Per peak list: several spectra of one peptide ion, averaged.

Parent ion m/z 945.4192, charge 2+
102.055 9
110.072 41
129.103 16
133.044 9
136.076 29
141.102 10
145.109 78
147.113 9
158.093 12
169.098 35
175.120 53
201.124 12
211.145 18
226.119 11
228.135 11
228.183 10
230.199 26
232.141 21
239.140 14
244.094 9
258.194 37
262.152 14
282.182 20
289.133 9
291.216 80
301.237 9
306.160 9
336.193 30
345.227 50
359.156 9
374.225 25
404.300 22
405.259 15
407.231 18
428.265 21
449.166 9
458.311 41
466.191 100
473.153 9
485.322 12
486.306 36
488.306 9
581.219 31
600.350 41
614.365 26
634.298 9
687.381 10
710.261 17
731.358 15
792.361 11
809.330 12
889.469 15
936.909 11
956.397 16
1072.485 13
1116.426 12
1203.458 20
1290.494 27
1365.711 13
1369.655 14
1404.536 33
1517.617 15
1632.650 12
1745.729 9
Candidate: [+144.1021]-LDINSSC[+57.0215]FVEDC[+57.0215]MR - 99%
Calculated monoisotopic mass: 1888.8239 Da | Matched intensity: 53% | Bond coverage: 13 of 13
Assigned peaks: 102.055: imm E | 133.044: imm C(cam) | 145.109: intact tag | 158.093: y1-NH3 | 175.120: y1 | 228.135: int IN | 230.199: a1 | 258.194: b1 | 289.133: y2-NH3 | 306.160: y2 | 345.227: a2 | 449.166: y3-NH3 | 458.311: a3 | 466.191: y3 | 486.306: b3 | 581.219: y4 | 600.350: b4 | 687.381: b5 | 710.261: y5 | 809.330: y6 | 936.909: precursor-NH3²⁺ | 956.397: y7 | 1116.426: y8 | 1203.458: y9 | 1290.494: y10 | 1404.536: y11 | 1517.617: y12 | 1632.650: y13

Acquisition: This sample is of Plasmodium falciparum origin. Precursor fragmentation: HCD.